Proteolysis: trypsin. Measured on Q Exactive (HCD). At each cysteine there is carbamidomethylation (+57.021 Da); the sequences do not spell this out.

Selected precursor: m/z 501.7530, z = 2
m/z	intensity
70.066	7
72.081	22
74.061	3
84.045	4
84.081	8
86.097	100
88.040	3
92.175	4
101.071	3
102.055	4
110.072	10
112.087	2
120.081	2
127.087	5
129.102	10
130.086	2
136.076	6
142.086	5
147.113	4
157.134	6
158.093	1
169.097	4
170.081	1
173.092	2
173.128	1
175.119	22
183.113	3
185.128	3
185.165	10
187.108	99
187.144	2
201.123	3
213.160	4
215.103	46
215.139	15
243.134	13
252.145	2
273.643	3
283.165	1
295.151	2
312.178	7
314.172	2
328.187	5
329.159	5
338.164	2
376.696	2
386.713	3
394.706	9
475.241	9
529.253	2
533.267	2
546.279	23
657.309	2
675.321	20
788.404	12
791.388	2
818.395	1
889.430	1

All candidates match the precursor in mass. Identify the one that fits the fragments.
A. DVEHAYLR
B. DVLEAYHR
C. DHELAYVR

It is B, DVLEAYHR.

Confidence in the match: confident, 99%
Peak annotations: Imm-V at 72.081 | Imm-E-H2O at 84.045 | Imm-L/I at 86.097 | a1+ at 88.040 | Imm-E at 102.055 | Imm-H at 110.072 | Imm-R-NH3 at 112.087 | Imm-Y at 136.076 | y1-NH3+ at 158.093 | y1+ at 175.119 | internal-VL-CO at 185.165 | a2+ at 187.108 | internal-VL at 213.160 | b2+ at 215.103 | internal-LE-CO at 215.139 | internal-LE at 243.134 | y4++ at 273.643 | y2-NH3+ at 295.151 | y2+ at 312.178 | internal-LEA at 314.172 | b3+ at 328.187 | y5-H2O++ at 329.159 | y5++ at 338.164 | y6++ at 394.706 | y3+ at 475.241 | y4-NH3+ at 529.253 | y4+ at 546.279 | y5-H2O+ at 657.309 | y5+ at 675.321 | y6+ at 788.404